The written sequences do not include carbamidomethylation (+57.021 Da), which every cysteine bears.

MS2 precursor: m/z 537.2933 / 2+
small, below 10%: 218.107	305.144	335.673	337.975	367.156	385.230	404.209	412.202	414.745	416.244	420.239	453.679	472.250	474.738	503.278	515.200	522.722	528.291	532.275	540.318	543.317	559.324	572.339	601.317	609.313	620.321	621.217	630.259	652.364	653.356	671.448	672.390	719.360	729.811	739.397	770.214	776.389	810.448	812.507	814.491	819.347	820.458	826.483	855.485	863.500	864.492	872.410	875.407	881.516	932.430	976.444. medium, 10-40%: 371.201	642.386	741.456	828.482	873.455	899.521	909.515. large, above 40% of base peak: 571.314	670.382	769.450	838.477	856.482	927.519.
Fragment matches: 305.144 -> y3, 404.209 -> y4, 503.278 -> y5, 371.201 -> b3, 472.250 -> b4, 571.314 -> b5, 670.382 -> b6, 769.450 -> b7, 385.230 -> b7²⁺, 856.482 -> b8, 927.519 -> b9, 653.356 -> b6-NH3, 838.477 -> b8-H2O, 909.515 -> b9-H2O, 543.317 -> a5, 642.386 -> a6, 741.456 -> a7, 828.482 -> a8, 899.521 -> a9, 528.291 -> parent-H2O²⁺
Candidates:
1. RVDTVVVSAQ, 99%
PTMs: none; Formula: C45H80N14O16; Calculated mass: 1072.5877 Da; Mass error: -14.5 ppm; Backbone bonds with an ion: 7 of 9; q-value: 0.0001; Protein match: S-adenosylmethionine synthase (PDIGIT_LOCUS8269, A0A9W4UFV8); Protein positions: 195-204; Organism: Periconia digitata; Cleavage: one end was not made by the enzyme; Residues the ladder does not order: R1-D3

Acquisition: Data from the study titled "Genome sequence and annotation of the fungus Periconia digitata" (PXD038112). The analysed material came from Periconia digitata. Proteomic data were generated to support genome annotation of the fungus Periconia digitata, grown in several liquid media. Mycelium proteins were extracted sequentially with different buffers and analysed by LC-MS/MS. Conditions of this sample: strain: Y3 (CNCM I-4278); material: mycelium. Proteins were cut into peptides with trypsin. Spectra from timsTOF Pro.